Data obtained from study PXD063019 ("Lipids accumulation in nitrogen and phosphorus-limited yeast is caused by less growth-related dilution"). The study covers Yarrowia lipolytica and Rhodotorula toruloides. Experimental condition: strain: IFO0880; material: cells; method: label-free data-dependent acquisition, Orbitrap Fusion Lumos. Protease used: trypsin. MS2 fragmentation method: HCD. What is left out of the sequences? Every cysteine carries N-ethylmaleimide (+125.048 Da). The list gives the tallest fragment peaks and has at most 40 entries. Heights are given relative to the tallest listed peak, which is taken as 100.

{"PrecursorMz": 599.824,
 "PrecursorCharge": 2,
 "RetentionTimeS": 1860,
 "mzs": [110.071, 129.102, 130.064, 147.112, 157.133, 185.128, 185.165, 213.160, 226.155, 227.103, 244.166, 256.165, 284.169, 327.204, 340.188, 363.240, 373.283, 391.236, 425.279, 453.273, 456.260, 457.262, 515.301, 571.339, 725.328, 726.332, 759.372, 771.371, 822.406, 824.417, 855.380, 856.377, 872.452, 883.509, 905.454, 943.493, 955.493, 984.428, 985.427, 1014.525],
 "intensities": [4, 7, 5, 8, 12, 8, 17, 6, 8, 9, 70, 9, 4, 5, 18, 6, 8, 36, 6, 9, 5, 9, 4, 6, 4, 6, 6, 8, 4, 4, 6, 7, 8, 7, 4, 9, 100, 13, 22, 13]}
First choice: ALAALEDRDPK (99%)
Bond coverage: 7 of 10; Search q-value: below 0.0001; Neutral mass: 1197.633 Da; Cleavage: one end was not made by the enzyme; Order taken from the database: A1-L2, E6-D7, R8-D9
Peak labels:
  147.112 y1
  244.166 y2
  515.301 y4
  759.372 y6
  872.452 y7
  943.493 y8
  1014.525 y9
  185.128 b2
  256.165 b3
  327.204 b4
  955.493 b9
  129.102 y1-H2O
  226.155 y2-H2O
  157.133 a2